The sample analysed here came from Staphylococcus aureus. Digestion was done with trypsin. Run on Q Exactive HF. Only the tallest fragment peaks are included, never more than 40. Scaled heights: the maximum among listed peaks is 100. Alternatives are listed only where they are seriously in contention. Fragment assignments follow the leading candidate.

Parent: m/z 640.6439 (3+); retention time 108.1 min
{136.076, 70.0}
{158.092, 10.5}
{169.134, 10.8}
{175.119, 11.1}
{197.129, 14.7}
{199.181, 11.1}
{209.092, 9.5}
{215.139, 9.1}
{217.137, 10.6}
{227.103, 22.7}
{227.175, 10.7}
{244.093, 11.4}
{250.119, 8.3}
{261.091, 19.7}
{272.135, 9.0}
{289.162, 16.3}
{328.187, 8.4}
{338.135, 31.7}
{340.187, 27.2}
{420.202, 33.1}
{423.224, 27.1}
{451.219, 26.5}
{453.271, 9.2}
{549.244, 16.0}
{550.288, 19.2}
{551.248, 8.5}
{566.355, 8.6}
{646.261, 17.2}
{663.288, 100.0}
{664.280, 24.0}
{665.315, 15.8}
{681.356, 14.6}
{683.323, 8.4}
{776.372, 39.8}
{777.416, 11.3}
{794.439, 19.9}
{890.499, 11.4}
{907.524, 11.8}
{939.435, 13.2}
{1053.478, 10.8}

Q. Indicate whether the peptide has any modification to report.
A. Negative.

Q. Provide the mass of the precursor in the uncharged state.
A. 1918.910 Da, from (m/z − 1.00728) × 3.

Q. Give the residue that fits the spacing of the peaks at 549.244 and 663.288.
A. Between the peaks lies a gap of 114.044, matching asparagine (N), for which the residue mass is 114.043.

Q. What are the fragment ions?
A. 175.119 y1; 289.162 y3; 420.202 y4; 549.244 y5; 663.288 y6; 776.372 y7; 939.435 y8; 1053.478 y9; 227.103 b2; 683.323 b6; 158.092 y1-NH3; 272.135 y3-NH3; 646.261 y6-NH3; 209.092 b2-H2O; 338.135 b3-H2O; 451.219 b4-H2O; 550.288 b5-H2O; 665.315 b6-H2O; 244.093 NE internal; 261.091 EM internal; 328.187 IVD internal; 340.187 PEI internal; 136.076 imm. Y

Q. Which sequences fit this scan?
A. EPEIVDLANYINEMGGR (very high, 99%)

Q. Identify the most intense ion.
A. At m/z 663.288: y6, corresponding to the last 6 residues (NEMGGR), charge 1+.